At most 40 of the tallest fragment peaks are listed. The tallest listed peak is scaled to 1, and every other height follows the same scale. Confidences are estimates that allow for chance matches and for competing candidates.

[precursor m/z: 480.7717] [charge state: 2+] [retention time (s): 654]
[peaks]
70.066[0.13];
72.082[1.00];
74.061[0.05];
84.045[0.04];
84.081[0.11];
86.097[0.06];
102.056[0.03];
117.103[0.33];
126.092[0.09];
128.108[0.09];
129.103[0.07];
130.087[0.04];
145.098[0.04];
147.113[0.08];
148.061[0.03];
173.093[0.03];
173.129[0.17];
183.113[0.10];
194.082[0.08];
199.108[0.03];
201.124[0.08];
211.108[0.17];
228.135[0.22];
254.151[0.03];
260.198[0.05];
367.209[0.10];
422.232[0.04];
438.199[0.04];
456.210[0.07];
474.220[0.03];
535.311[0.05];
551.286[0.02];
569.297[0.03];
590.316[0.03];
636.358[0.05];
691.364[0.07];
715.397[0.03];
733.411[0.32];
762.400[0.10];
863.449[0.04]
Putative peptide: VQPTSSTIK (99%)
Theoretical neutral mass: 959.5288 Da; Error: +0.1 ppm; Share of listed intensity explained: 64%; From protein: Apolipophorins (apolpp, Q9V496); Position in protein: 2127-2135; Neutral mass: 959.529 Da; Specificity: one end was not made by the enzyme
Fragment annotation: imm. P = 70.07; imm. V = 72.08; imm. T = 74.06; imm. Q-NH3 = 84.05; imm. K-NH3 = 84.08; imm. L/I = 86.10; y1-H2O = 129.10; y1-NH3 = 130.09; y1 = 147.11; int PT = 199.11; b2-NH3 = 211.11; b2 = 228.14; y2 = 260.20; y7 2+ = 367.21; y8-H2O 2+ = 422.23; int PTSST = 474.22; y5 = 535.31; y6 = 636.36; y7-H2O = 715.40; y7 = 733.41

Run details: The sample was prepared from Drosophila melanogaster. The study asks which fat body-derived humoral proteins, secreted through the Golgi, support wing imaginal disc repair in Drosophila larvae. Golgi-targeted (Mgat2-V5-TurboID), ER-targeted (BirA*G3-ER) or cytosolic (V5-TurboID) biotin ligases were expressed in the fat body. Biotinylated hemolymph proteins were profiled at 0 h and 6 h after genetic wing disc ablation, or without ablation, in three biological replicates. Conditions of this sample: material: larval hemolymph; genotype: fat body Mgat2-V5-TurboID (Golgi-targeted); treatment: wing disc ablation. The protein sample was treated with trypsin for digestion. MS2 spectra: HCD, acquired on Q Exactive.